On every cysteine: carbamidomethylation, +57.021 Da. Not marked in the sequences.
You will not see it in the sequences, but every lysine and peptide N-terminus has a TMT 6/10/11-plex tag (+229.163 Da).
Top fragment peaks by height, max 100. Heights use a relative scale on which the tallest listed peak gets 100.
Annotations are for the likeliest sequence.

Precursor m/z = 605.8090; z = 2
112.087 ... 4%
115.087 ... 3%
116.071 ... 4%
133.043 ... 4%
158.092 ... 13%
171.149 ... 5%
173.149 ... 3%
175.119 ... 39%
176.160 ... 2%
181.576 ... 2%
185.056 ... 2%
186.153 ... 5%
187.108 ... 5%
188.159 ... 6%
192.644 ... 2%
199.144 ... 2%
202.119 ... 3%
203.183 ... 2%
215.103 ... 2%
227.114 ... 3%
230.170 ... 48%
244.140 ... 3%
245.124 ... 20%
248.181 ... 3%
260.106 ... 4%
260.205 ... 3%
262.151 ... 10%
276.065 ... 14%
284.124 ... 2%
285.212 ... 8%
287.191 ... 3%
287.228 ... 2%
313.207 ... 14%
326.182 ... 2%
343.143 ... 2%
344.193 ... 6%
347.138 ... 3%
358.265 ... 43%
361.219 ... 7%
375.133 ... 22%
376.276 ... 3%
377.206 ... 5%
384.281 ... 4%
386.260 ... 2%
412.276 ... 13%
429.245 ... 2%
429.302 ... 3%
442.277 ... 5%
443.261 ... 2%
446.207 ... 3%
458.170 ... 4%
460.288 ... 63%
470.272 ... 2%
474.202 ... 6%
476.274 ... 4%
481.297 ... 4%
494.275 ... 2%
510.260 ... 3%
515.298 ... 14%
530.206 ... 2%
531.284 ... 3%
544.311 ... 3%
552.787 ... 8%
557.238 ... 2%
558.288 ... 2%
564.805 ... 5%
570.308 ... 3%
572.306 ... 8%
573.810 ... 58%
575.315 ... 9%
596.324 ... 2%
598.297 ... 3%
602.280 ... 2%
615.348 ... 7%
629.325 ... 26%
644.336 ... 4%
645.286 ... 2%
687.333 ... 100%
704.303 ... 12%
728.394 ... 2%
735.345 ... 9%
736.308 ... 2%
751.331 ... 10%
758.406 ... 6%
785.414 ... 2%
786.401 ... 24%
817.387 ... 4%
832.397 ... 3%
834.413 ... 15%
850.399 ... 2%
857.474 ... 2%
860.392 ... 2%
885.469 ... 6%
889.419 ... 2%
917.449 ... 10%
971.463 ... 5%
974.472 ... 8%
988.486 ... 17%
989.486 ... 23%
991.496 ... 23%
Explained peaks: 112.087 (imm. R-17), 133.043 (imm. C(cam)), 158.092 (y1-17), 175.119 (y1), 230.170 (whole tag), 244.140 (y2-18), 245.124 (y2-17), 262.151 (y2), 344.193 (y3-17), 361.219 (y3), 375.133 (int VCD), 377.206 (b1), 412.276 (b2-64), 442.277 (y4-18), 443.261 (y4-17), 460.288 (y4), 474.202 (int VCDV), 476.274 (b2), 558.288 (y5-17), 572.306 (b3-64), 573.810 (prec-64^2+), 575.315 (y5), 687.333 (b4-64), 735.345 (y6), 751.331 (b4), 786.401 (b5-64), 817.387 (y7-17), 834.413 (y7), 850.399 (b5), 885.469 (b6-64)
Best hit: M(+15.99)VCDVVSR [99%]
PTMs: oxidation on M1
Calculated mass: 1209.6049 Da
Bond coverage: 7 of 7
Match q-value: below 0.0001
Protein's organism: Mus musculus
Stretches of unproven order: none

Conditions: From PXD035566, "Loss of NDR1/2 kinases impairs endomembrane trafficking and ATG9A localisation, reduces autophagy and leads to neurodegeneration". This one is from Mus musculus. Recorded for this sample: strain: C57BL/6J background; material: hippocampus; time: postnatal day 20; extract: total proteome (phospho-enrichment flow-through), high-pH reversed-phase fraction; tmt mix: 5 control and 5 Ndr1/2 double knockout hippocampi; fraction: high-pH fraction 4. Proteins were cut into peptides with trypsin. Fragment spectra were generated by HCD and measured on Orbitrap Eclipse.